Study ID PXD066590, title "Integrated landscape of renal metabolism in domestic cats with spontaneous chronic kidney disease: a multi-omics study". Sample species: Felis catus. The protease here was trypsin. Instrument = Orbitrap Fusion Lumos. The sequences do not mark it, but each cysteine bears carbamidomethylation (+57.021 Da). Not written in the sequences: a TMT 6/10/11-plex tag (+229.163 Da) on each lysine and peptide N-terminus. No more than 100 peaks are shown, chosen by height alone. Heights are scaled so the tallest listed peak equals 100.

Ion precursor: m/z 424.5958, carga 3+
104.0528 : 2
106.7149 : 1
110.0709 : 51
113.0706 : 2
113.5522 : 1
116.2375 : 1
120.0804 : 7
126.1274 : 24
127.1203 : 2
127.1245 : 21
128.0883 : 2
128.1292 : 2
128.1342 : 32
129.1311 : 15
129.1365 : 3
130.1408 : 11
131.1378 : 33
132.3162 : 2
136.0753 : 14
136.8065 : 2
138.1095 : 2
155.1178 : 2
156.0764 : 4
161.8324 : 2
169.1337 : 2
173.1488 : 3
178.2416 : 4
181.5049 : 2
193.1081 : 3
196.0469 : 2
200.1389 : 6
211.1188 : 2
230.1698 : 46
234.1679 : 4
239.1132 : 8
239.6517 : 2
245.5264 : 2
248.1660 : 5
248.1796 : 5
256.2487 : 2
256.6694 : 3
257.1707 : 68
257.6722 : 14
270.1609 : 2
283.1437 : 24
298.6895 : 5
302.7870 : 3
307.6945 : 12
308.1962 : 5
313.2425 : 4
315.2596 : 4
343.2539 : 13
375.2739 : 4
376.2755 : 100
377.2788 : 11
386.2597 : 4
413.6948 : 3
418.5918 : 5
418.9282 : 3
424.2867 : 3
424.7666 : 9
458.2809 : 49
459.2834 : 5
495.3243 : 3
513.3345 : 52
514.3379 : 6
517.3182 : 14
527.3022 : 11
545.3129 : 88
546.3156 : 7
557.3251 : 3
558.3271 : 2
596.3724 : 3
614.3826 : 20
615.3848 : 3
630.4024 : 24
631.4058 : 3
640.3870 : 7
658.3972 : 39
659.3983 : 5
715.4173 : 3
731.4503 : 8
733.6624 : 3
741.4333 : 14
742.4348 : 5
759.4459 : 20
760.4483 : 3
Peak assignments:
y1+	376.2755
b3+	545.3129
y2++	257.1707
y2+	513.3345
imm(H)	110.0709
b2+	458.2809
whole tag	230.1698
b4+	658.3972
reporter ion	131.1378
reporter ion	128.1342
a4+	630.4024
reporter ion	126.1274
reporter ion	127.1245
y3+	614.3826
b5+	759.4459
reporter ion	129.1311
y2++ iso1	257.6722
b5-H2O+	741.4333
a3+	517.3182
b1+	343.2539
y3++	307.6945
y1+ iso1	377.2788
reporter ion	130.1408
b3-H2O+	527.3022
a5+	731.4503
int TH	239.1132
b3+ iso1	546.3156
b4-H2O+	640.3870
y2+ iso1	514.3379
precursor-H2O+++	418.5918
b4+ iso1	659.3983
y3-H2O++	298.6895
y3++ iso1	308.1962
b2+ iso1	459.2834
b5-H2O+ iso1	742.4348
a1+	315.2596
precursor-H2O+++ iso1	418.9282
y3+ iso1	615.3848
reporter ion	129.1365
a4+ iso1	631.4058
y2-H2O+	495.3243
b5+ iso1	760.4483
y3-H2O+	596.3724
int TH-CO	211.1188
reporter ion	128.1292
reporter ion	127.1203
Candidate: LDSLTHK (prob. 0.99)
Formula: C51[13C]8H100N12[15N]2O16
Calculated monoisotopic mass: 1270.7651 Da
Mass error: +0.4 ppm
Intensity explained: 85%
Cleavages seen: 6 of 6
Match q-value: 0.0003
Protein's organism: Felis catus
Precursor neutral mass: 1270.766 Da